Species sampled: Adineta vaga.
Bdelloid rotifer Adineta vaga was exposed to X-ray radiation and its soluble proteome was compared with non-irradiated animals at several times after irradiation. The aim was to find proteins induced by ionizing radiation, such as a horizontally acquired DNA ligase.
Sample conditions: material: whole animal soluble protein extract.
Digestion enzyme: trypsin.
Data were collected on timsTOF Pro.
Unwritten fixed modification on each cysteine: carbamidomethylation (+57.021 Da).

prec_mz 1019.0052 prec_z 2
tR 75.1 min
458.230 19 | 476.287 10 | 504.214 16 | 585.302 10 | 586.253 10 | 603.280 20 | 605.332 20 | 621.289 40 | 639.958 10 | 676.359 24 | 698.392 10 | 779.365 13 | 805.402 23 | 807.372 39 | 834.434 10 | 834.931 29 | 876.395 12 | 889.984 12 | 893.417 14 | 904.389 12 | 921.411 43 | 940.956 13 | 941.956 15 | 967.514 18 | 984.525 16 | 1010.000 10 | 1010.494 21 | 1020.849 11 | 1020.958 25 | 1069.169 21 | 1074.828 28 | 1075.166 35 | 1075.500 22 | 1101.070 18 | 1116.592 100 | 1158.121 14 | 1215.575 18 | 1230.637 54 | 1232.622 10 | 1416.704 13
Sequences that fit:
1. GVVDSYWNPTLEAETSLR (99%)
Modified residues: none | Calculated monoisotopic mass: 2035.9851 Da | Share of listed intensity explained: 58% | Backbone bonds with an ion: 9 of 17 | Measured neutral mass: 2035.996 Da
Matched peaks: 476.287: y4; 605.332: y5; 676.359: y6; 805.402: y7; 1116.592: y10; 1230.637: y11; 1416.704: y12; 940.956: y16^2+; 458.230: b5; 621.289: b6; 807.372: b7; 921.411: b8; 603.280: b6-H2O; 904.389: b8-NH3; 1215.575: b11-NH3; 893.417: a8; 1010.000: parent-H2O^2+; 1010.494: parent-NH3^2+